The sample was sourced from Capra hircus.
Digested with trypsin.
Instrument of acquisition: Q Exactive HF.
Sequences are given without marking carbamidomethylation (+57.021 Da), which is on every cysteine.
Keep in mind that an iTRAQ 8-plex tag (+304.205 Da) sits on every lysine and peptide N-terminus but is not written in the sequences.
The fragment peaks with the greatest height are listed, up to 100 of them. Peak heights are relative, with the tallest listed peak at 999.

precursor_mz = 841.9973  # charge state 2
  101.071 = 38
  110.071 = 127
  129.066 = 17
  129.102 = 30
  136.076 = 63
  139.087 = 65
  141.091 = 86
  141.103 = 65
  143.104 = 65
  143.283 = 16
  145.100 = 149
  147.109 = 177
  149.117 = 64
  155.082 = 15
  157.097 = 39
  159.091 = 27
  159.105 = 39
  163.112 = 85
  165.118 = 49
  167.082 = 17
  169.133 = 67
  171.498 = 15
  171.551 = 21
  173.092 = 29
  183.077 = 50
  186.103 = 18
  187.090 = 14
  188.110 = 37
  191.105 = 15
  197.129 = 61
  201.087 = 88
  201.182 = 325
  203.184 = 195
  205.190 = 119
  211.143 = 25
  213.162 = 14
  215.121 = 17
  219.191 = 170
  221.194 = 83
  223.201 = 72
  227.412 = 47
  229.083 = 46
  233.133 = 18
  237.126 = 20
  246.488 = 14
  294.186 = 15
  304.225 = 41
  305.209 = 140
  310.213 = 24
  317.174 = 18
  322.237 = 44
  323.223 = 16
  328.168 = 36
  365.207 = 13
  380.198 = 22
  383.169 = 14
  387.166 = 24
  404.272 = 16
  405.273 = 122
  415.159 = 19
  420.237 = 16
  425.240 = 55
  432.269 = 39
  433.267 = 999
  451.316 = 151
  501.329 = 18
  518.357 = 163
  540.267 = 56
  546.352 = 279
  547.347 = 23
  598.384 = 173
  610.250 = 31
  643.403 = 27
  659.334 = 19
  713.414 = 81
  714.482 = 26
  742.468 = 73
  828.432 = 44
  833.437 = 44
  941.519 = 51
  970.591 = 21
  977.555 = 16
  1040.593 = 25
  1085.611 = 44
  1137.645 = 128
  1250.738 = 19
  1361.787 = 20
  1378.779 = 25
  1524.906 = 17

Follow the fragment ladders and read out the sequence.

The 2+ precursor at m/z 841.9973 corresponds to a neutral mass of 1681.980 Da.

The y series is read from the C-terminus and starts from water plus a proton (19.018):
y1 451.316: +432.298 = K(+304.21)
y2 598.384: +147.068 = F
y3 713.414: +115.030 = D
y4 828.432: +115.018 = D
y5 941.519: +113.087 = L/I
y6 1040.593: +99.074 = V
y7 1137.645: +97.052 = P
y8 1250.738: +113.093 = L/I
From the last y ion to the intact peptide (MH+): 432.25 = Q with the terminal +304.21

b-ion series, N-terminus onward, starting at 1.007 (a proton):
b1 433.267: +432.260 = Q with the terminal +304.21
b2 546.352: +113.085 = L/I
b3 643.403: +97.051 = P
b4 742.468: +99.065 = V
b6 970.591: +228.123 = maybe D + L/I, or E + V; order not shown
b7 1085.611: +115.020 = D
Whole peptide (MH+, less water) minus the last b ion: 579.37 = maybe F + K(+304.21); order not shown

The spectrum is assigned to QLPVLDDFK, calculated mass 1681.986 Da. The ladders do not distinguish L from I.

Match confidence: 0.99
Labelled peaks: 101.071 [Q immonium], 305.209 [tag ion], 310.213 [internal LPV], 405.273 [a1], 425.240 [internal PVLD], 433.267 [b1], 451.316 [y1], 518.357 [a2], 540.267 [internal PVLDD], 546.352 [b2], 598.384 [y2], 643.403 [b3], 713.414 [y3], 714.482 [a4], 742.468 [b4], 828.432 [y4], 941.519 [y5], 970.591 [b6], 1040.593 [y6], 1085.611 [b7], 1137.645 [y7], 1250.738 [y8]